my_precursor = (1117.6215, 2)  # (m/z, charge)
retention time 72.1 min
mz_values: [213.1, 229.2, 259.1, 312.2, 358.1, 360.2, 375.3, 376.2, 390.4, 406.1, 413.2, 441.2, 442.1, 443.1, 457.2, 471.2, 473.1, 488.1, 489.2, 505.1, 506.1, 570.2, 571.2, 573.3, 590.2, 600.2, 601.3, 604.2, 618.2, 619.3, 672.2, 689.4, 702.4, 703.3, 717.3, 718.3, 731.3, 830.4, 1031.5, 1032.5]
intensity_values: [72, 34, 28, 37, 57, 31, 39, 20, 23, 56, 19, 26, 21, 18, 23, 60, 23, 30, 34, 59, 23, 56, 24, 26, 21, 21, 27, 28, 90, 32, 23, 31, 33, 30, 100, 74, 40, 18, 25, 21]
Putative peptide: VIVEEFIPFESEITLLTVR - 0.99
Mass error: +1.7 ppm
Share of listed intensity explained: 35%
Backbone bonds with an ion: 11 of 18
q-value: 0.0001
Protein: Formate-dependent phosphoribosylglycinamide formyltransferase (purT, P39771)
Neutral mass: 2233.228 Da
Matched peaks:
213.1  b2
312.2  b3
375.3  y3
413.2  a4
441.2  b4
488.1  y4
570.2  b5
571.2  b5 iso1
601.3  y5
702.4  y6
717.3  b6
830.4  b7
1031.5  y9

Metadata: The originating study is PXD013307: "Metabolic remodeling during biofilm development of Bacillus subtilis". The material is from Bacillus subtilis subsp. subtilis NCIB 3610 = ATCC 6051 = DSM 10. Recorded for this sample: strain: NCIB 3610; material: pellicle biofilm cells; time: 32 h. Digestion was done with trypsin. The data were collected using HCD fragmentation. MS2 resolution: low (0.5 m/z tolerance).